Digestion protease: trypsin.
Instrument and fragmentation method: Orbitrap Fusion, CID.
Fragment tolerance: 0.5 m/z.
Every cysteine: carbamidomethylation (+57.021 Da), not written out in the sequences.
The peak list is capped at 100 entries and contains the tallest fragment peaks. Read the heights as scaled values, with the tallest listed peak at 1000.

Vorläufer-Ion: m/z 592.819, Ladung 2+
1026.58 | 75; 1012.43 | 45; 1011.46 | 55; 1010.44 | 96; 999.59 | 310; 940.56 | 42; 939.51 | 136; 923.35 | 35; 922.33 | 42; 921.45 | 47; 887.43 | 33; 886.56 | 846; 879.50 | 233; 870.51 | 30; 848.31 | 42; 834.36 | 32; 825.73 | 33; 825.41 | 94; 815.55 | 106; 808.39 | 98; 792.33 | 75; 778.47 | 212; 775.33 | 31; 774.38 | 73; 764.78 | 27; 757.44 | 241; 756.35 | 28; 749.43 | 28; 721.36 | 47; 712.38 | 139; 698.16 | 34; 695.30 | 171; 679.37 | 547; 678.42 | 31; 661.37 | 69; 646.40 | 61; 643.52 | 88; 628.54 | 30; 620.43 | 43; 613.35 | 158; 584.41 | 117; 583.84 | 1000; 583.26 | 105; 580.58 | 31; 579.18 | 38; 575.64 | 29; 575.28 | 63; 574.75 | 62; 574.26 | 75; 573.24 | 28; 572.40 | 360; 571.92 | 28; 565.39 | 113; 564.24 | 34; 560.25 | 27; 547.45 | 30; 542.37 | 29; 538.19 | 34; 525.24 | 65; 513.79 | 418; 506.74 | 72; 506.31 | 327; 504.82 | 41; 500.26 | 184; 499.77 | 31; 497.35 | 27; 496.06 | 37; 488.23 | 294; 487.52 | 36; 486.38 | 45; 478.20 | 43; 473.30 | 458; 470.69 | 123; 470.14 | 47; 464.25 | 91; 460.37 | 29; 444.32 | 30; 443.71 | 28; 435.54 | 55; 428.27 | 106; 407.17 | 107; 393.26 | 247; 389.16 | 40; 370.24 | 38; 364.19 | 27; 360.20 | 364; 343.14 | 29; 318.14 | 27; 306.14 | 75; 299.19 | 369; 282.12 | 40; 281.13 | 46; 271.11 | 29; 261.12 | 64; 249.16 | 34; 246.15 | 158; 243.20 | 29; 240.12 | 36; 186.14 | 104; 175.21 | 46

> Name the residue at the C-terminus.
R, arginine.

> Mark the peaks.
175.21 is y1, 246.15 is y2, 360.20 is y3, 473.30 is y4, 572.40 is y5, 643.52 is y6, 757.44 is y7, 886.56 is y8, 999.59 is y9, 500.26 is y9^2+, 186.14 is b2, 299.19 is b3, 428.27 is b4, 542.37 is b5, 613.35 is b6, 712.38 is b7, 825.41 is b8, 939.51 is b9, 1010.44 is b10, 281.13 is b3-H2O, 525.24 is b5-NH3, 695.30 is b7-NH3, 808.39 is b8-NH3, 921.45 is b9-H2O, 271.11 is a3, 583.84 is precursor-H2O^2+, 573.24 is y5 M+1, 887.43 is y8 M+1, 940.56 is b9 M+1, 1011.46 is b10 M+1

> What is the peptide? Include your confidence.
NAIENAVLNAR
How sure: near certain

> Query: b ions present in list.
b2, b3, b4, b5, b6, b7, b8, b9 and b10.

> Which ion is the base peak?
The identity of the m/z 583.84 peak is precursor-H2O^2+: the whole peptide after loss of water.

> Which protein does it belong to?
50S ribosomal protein L22, chloroplastic (AB1Y20_002416, A0AB34JAA6), residues 152 to 162.